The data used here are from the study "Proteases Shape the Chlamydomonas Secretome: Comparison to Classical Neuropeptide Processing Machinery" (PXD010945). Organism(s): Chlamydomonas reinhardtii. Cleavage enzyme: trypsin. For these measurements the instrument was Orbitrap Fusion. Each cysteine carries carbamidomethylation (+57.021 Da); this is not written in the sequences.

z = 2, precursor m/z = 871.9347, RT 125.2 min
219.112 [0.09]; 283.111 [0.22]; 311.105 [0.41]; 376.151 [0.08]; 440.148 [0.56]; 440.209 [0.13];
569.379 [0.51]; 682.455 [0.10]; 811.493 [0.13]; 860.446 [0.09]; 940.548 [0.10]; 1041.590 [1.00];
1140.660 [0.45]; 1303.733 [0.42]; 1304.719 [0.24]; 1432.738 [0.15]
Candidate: M(ox)YEYVTEELPALLR
Est. probability: 99%
Modified residues: oxidation on M1 | Formula: C79H123N17O25S | Calculated monoisotopic mass: 1741.8597 Da | Matched intensity: 85% | Cleavages seen: 8 of 13 | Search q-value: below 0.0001 | Protein: S-formylglutathione hydrolase (CHLRE_03g158800v5, A0A2K3DW83) | Protein positions: 128-141
Fragment matches: 283.111 is a2, 311.105 is b2, 376.151 is b3-64, 440.148 is b3, 569.379 is y5, 682.455 is y6, 811.493 is y7, 940.548 is y8, 1041.590 is y9, 1140.660 is y10, 1303.733 is y11